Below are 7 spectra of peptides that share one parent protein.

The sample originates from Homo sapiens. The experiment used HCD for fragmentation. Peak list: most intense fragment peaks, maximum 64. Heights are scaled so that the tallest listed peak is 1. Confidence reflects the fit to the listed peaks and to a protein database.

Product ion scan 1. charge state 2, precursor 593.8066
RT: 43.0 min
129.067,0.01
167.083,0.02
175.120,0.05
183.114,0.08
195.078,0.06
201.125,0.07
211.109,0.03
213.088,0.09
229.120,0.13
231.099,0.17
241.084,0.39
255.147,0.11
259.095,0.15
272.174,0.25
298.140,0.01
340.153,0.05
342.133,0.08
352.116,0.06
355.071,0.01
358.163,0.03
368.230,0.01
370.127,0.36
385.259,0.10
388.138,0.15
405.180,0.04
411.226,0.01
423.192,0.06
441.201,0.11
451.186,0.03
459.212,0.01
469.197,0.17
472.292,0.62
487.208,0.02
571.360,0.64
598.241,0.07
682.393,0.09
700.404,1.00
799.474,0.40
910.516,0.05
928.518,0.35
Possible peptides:
#1 EEEVEVSLPR, probability 0.99
Labelled peaks: 700.40 -> y6, 571.36 -> y5, 472.29 -> y4, 799.47 -> y7, 241.08 -> b2-H2O, 370.13 -> b3-H2O, 928.52 -> y8, 272.17 -> y2, 469.20 -> b4-H2O, 231.10 -> a2, 259.10 -> b2, 388.14 -> b3, 229.12 -> EV internal, 255.15 -> y2-NH3, 385.26 -> y3, 682.39 -> y6-H2O, 183.11 -> SL-H2O internal, 598.24 -> b5-H2O, 201.13 -> SL internal, 340.15 -> EEV-H2O internal, 175.12 -> y1, 358.16 -> EEV internal, 211.11 -> EV-H2O internal, 487.21 -> b4, 459.21 -> a4, 368.23 -> y3-NH3

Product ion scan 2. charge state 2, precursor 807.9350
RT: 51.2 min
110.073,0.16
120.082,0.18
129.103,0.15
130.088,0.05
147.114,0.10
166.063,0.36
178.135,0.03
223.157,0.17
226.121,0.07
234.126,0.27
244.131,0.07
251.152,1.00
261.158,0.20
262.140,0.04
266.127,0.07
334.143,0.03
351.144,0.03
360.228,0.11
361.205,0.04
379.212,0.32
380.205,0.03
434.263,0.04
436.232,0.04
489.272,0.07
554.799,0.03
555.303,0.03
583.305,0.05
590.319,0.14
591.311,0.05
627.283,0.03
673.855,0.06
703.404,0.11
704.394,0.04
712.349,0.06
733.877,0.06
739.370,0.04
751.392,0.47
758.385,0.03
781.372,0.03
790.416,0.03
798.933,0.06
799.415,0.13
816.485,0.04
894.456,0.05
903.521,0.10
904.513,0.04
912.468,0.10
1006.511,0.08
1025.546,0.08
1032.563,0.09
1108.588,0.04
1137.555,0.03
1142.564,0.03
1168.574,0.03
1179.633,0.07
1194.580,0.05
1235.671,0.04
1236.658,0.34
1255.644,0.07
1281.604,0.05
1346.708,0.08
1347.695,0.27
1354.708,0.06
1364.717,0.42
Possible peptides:
#1 IHQGFQ(+0.98)SLLTEVNK, probability 0.99
Labelled peaks: 251.15 -> b2, 751.39 -> y13++, 1364.72 -> y12, 1236.66 -> y11, 379.21 -> b3, 1347.70 -> y12-NH3, 261.16 -> y2, 120.08 -> imm(F), 223.16 -> a2, 110.07 -> imm(H), 129.10 -> y1-H2O, 590.32 -> y5, 799.42 -> precursor-NH3++, 360.23 -> y3, 703.40 -> y6, 912.47 -> b8, 147.11 -> y1, 903.52 -> y8, 1032.56 -> y9, 1346.71 -> y12-H2O, 1025.55 -> b9, 489.27 -> y4, 1179.63 -> y10, 266.13 -> HQ internal, 244.13 -> y2-NH3, 1255.64 -> b11, 712.35 -> b6, 798.93 -> precursor-H2O++, 673.86 -> y12-H2O++, 1354.71 -> b12, 894.46 -> b8-H2O, 583.31 -> b5, 130.09 -> y1-NH3, 436.23 -> b4, 361.21 -> b3-H2O, 816.49 -> y7, 1108.59 -> b10-H2O, 555.30 -> b10-H2O++ isotope, 781.37 -> b7-H2O, 334.14 -> GFQ(+0.98) internal, 554.80 -> b10-H2O++

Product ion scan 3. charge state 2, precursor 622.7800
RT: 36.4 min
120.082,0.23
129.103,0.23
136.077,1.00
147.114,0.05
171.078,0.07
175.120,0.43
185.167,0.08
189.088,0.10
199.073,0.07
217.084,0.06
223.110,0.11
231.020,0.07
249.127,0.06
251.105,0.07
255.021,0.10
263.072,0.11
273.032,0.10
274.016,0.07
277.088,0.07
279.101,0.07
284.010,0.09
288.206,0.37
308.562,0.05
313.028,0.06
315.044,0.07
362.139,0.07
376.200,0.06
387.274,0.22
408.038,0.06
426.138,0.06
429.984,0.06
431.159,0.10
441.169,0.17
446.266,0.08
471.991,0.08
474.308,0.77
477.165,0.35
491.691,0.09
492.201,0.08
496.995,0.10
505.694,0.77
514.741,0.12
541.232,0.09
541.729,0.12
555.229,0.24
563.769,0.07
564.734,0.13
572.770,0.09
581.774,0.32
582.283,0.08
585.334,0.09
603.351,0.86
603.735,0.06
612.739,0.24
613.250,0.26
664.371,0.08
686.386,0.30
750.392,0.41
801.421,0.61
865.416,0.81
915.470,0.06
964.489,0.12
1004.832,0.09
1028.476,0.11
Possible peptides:
#1 ESYDM(+15.99)ESVLR, probability 0.99
Labelled peaks: 136.08 -> imm(Y), 603.35 -> y5, 865.42 -> y7, 474.31 -> y4, 801.42 -> y7-CH4SO, 175.12 -> y1, 750.39 -> y6, 288.21 -> y2, 477.17 -> b4-H2O, 686.39 -> y6-CH4SO, 387.27 -> y3, 514.74 -> y8++, 1028.48 -> y8, 223.11 -> SY-CO internal, 263.07 -> DM(+15.99) internal, 189.09 -> a2, 251.11 -> SY internal, 277.09 -> M(+15.99)E internal, 362.14 -> b3-H2O, 279.10 -> YD internal, 199.07 -> b2-H2O, 217.08 -> b2, 426.14 -> YDM(+15.99) internal

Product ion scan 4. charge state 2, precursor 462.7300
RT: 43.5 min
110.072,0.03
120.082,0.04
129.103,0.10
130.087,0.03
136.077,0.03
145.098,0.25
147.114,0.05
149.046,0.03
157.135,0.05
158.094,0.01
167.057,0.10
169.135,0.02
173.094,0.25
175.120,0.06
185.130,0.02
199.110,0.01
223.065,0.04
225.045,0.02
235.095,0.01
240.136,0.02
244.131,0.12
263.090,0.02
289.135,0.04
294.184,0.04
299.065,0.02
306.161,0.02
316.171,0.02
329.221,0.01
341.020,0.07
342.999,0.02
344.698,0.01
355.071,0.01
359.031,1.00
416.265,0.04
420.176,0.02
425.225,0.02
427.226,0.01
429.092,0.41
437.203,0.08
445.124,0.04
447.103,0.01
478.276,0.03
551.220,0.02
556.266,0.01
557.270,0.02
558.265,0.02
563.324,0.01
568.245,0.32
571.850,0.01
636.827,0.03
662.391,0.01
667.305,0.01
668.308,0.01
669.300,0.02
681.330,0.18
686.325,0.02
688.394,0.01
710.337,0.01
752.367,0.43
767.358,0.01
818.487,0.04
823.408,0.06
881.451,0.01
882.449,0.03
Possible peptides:
#1 TAAIMMMR, probability 0.99
Labelled peaks: 752.37 -> y6, 568.25 -> y4, 145.10 -> a2, 173.09 -> b2, 681.33 -> y5, 244.13 -> b3, 437.20 -> y3, 823.41 -> y7, 175.12 -> y1, 157.14 -> AI-CO internal, 289.14 -> y2-NH3, 306.16 -> y2, 420.18 -> y3-NH3, 185.13 -> AI internal, 316.17 -> AIM internal, 263.09 -> MM internal, 551.22 -> y4-NH3, 158.09 -> y1-NH3, 235.10 -> MM-CO internal

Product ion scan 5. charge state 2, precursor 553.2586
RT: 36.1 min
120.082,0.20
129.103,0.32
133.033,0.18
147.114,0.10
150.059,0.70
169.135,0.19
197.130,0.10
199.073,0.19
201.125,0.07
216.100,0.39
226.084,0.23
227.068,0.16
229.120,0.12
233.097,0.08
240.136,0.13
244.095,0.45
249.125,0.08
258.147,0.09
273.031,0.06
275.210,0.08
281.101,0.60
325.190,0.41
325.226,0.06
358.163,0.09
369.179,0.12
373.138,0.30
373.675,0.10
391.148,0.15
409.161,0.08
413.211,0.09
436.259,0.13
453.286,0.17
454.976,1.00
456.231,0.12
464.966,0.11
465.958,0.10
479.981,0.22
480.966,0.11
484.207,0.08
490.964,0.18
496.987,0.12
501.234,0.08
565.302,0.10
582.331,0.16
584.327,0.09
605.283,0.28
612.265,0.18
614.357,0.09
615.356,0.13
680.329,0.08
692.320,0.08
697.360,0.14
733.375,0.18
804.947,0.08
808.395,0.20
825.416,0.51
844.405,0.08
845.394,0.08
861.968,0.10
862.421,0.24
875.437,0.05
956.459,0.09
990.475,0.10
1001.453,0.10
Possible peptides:
#1 NEEKPVQMM, probability 0.99
Labelled peaks: 150.06 -> y1, 281.10 -> y2, 825.42 -> b7, 244.10 -> b2, 325.19 -> PVQ internal, 216.10 -> a2, 373.14 -> b3, 605.28 -> y5, 862.42 -> y7, 226.08 -> b2-H2O, 808.40 -> b7-NH3, 169.14 -> PV-CO internal, 733.38 -> y6, 453.29 -> KPVQ internal, 227.07 -> b2-NH3, 391.15 -> y3-H2O, 697.36 -> b6, 240.14 -> EK-H2O internal, 456.23 -> PVQM internal, 197.13 -> PV internal, 258.15 -> EK internal, 956.46 -> b8, 413.21 -> b7++, 484.21 -> b4-NH3, 501.23 -> b4, 844.41 -> y7-H2O, 845.39 -> y7-NH3, 680.33 -> b6-NH3, 409.16 -> y3, 325.23 -> KPV internal

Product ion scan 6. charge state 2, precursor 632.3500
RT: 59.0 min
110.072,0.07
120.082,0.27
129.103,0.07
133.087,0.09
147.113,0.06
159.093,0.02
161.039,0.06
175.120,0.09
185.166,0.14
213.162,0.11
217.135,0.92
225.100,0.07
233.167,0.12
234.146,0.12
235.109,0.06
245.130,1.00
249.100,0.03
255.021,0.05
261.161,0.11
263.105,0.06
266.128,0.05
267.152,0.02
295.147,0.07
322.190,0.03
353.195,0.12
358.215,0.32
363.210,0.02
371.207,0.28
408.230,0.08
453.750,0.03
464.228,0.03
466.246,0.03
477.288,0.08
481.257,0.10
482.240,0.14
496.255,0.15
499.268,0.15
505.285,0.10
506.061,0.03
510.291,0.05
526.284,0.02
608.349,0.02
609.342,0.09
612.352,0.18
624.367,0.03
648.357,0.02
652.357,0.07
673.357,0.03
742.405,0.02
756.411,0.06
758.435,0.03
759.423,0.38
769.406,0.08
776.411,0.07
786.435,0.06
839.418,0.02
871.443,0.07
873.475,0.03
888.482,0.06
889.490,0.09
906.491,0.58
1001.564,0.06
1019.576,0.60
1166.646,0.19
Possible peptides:
#1 PFLFFIQHSK, probability 0.90
Labelled peaks: 245.13 -> b2, 217.14 -> a2, 1019.58 -> y8, 906.49 -> y7, 759.42 -> y6, 358.22 -> b3, 371.21 -> y3, 120.08 -> imm(F), 1166.65 -> y9, 612.35 -> y5, 499.27 -> y4, 482.24 -> y4-NH3, 233.17 -> FL-CO internal, 353.20 -> y3-H2O, 234.15 -> y2, 261.16 -> FL internal, 505.29 -> b4, 481.26 -> y4-H2O, 408.23 -> FLF internal, 477.29 -> a4, 110.07 -> imm(H), 652.36 -> b5, 129.10 -> y1-H2O, 225.10 -> HS internal, 295.15 -> FF internal, 1001.56 -> y8-H2O, 147.11 -> y1, 888.48 -> y7-H2O, 510.29 -> y8++, 266.13 -> QH internal, 453.75 -> y7++, 466.25 -> IQHS internal, 526.28 -> FIQH internal, 267.15 -> FF-CO internal

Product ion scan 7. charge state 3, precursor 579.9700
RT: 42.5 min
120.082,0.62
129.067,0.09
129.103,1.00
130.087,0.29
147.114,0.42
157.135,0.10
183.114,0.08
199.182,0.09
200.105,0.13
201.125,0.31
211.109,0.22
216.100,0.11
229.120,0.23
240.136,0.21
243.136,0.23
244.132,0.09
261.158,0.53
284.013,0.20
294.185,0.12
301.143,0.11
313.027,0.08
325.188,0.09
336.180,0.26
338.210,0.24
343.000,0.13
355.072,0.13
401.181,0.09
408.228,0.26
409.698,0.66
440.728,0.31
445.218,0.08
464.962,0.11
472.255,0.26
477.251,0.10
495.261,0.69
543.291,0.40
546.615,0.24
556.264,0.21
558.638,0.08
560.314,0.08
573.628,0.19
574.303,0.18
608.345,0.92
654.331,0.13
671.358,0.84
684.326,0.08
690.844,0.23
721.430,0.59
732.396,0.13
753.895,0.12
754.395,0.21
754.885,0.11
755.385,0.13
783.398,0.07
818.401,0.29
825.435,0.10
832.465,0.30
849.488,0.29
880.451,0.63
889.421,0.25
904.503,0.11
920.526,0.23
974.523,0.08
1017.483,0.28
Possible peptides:
#1 KGNTAAQM(+15.99)AQILSFNK, probability 0.90
Labelled peaks: 129.10 -> y1-H2O, 608.35 -> y5, 671.36 -> b7, 495.26 -> y4, 409.70 -> b8++, 120.08 -> imm(F), 721.43 -> y6, 261.16 -> y2, 147.11 -> y1, 543.29 -> b6, 201.13 -> LS internal, 832.47 -> y7-NH3, 130.09 -> y1-NH3, 849.49 -> y7, 1017.48 -> b10, 472.26 -> b5, 336.18 -> b7++, 408.23 -> y3, 889.42 -> b9, 920.53 -> y8, 754.40 -> b8-CH4SO, 574.30 -> precursor-NH3+++, 200.11 -> AQ internal, 654.33 -> b7-NH3, 216.10 -> NT internal, 477.25 -> y4-H2O, 401.18 -> b8-NH3++, 244.13 -> y2-NH3, 445.22 -> b9++, 558.64 -> precursor-CH4SO+++, 183.11 -> LS-H2O internal

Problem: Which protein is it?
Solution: Serpin B6 (SERPINB6, P35237).

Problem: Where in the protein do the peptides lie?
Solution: KGNTAAQMAQILSFNK (46-61), IHQGFQSLLTEVNK (68-81), NEEKPVQMM (192-200), EEEVEVSLPR (264-273), ESYDMESVLR (278-287), TAAIMMMR (334-341), PFLFFIQHSK (354-363).

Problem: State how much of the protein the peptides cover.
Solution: The sequence coverage is 77 of 376 residues, equal to 20%.